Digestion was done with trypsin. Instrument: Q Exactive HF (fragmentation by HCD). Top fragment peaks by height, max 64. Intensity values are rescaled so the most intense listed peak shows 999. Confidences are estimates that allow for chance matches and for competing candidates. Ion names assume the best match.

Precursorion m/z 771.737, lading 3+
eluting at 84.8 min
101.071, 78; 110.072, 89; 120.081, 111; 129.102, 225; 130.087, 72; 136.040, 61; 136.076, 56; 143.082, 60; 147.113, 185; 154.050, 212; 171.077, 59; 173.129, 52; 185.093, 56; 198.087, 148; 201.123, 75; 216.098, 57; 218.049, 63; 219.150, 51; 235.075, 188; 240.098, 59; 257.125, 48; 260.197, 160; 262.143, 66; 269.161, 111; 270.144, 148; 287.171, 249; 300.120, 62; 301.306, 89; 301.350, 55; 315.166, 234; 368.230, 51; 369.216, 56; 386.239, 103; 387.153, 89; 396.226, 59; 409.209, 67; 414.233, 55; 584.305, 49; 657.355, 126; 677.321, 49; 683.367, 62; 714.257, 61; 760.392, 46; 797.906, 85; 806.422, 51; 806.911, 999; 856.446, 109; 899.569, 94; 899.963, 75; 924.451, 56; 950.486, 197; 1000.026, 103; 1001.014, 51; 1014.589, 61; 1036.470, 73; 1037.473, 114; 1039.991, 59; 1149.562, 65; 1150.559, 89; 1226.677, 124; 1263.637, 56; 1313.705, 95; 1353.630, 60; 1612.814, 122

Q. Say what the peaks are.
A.
* 147.113 = y1 +K
* 260.197 = y2 +L
* 899.569 = y8
* 1014.589 = y9 +D
* 1226.677 = y11 +PD
* 1313.705 = y12 +S
* 657.355 = y12++
* 1612.814 = y15 +PSD
* 806.911 = y15++
* 856.446 = y16++ +V
* 899.963 = y17++ +S
* 950.486 = y18++ +T
* 1000.026 = y19++ +V
* 216.098 = b3 +GTG
* 315.166 = b4 +V
* 414.233 = b5 +V
* 129.102 = y1-H2O
* 130.087 = y1-NH3
* 797.906 = y15-H2O++
* 198.087 = b3-H2O
* 396.226 = b5-H2O
* 584.305 = b7-H2O
* 683.367 = b8-H2O
* 287.171 = a4
* 386.239 = a5
* 143.082 = internal AA
* 173.129 = internal VT-CO
* 185.093 = internal PS
* 201.123 = internal VT
* 300.120 = internal PSD
* 387.153 = internal PSDS

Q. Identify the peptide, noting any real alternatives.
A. GTGVVTSVPSDSPDDLAALRDLK
Confidence: 99%